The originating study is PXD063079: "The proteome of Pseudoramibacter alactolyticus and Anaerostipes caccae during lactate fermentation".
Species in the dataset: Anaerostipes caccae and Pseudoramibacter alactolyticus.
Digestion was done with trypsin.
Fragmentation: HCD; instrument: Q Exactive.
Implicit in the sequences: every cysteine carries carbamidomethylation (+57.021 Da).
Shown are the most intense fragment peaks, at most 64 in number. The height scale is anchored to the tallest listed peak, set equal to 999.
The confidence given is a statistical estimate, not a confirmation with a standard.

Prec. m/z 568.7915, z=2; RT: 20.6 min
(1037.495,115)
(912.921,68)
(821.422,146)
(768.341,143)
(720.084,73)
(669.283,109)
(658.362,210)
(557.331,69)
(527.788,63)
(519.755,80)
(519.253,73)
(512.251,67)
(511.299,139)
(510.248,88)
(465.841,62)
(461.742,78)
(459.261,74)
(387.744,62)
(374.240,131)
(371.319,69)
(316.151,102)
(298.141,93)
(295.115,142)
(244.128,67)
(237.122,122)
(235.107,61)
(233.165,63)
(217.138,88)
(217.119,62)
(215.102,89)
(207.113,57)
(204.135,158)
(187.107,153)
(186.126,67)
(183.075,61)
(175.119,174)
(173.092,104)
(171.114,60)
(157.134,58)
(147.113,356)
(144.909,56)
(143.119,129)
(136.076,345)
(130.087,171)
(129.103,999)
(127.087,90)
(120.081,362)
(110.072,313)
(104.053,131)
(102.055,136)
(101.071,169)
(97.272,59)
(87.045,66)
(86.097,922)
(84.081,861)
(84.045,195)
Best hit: VDTYFHNIK (confidence 99%)
Modifications: none
Formula: C53H77N13O15
Monoisotopic mass: 1135.5662 Da
Precursor mass error: +2.0 ppm
Explained intensity: 64%
Cleavages seen: 7 of 8
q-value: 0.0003
Precursor neutral mass: 1135.568 Da
Order taken from the database: N7-I8
Interpreted peaks:
84.081 immonium K-NH3
86.097 immonium L/I
110.072 immonium H
120.081 immonium F
129.103 y1-H2O
130.087 y1-NH3
136.076 immonium Y
147.113 y1
187.107 a2
215.102 b2
298.141 b3-H2O
316.151 b3
374.240 y3
461.742 y7^2
510.248 y8-H2O^2
511.299 y4
519.253 y8^2
519.755 y8^2 M+1
658.362 y5
821.422 y6
1037.495 y8